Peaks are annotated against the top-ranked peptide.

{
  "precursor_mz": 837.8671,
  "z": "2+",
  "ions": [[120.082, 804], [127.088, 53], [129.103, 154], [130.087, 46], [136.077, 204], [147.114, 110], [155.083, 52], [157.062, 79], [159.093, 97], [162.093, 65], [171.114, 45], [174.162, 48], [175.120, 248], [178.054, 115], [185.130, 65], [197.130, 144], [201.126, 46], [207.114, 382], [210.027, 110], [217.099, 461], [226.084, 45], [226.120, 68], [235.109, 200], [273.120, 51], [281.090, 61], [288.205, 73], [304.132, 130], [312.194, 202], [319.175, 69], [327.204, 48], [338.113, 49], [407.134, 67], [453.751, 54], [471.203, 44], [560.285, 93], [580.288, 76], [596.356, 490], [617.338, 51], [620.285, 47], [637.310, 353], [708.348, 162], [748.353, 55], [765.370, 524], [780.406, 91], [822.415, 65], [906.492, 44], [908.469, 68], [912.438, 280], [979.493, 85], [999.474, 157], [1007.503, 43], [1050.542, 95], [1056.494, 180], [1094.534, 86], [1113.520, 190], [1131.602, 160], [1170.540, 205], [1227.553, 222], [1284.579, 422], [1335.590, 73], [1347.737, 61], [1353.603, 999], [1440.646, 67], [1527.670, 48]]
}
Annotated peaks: 120.082 [immonium F], 136.077 [immonium Y], 207.114 [a2], 217.099 [b2-H2O], 235.109 [b2], 304.132 [b3-H2O], 620.285 [y10++], 979.493 [a9], 1007.503 [b9], 1284.579 [b11], 1335.590 [y11-H2O], 1353.603 [y11], 1440.646 [y12], 1527.670 [b13]
Matches:
1. SFSNVTKQDNYNEE: outside chance
Observed mass: 1673.720 Da

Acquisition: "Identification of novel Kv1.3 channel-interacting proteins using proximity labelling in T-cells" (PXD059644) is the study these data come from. The biological material was derived from Homo sapiens. Proximity-labelling proteomics to find proteins interacting with the Kv1.3 potassium channel in Jurkat T cells. TurboID was fused to the N or C terminus of Kv1.3, or to a C-terminal fusion lacking the PDZ-binding motif, and stably expressed. Biotinylated proteins (streptavidin pull-down) and whole-cell proteomes were compared with untransduced control cells (n=3 per group). Conditions of this sample: strain: Jurkat clone E6-1; material: cells; medium: RPMI-1640 with 10% FBS. Digestion protease: trypsin. The mass spectrometer used for acquisition was Q Exactive. Peaks come from MaxQuant's processed lists, in which most multiply charged fragments are given as 1+.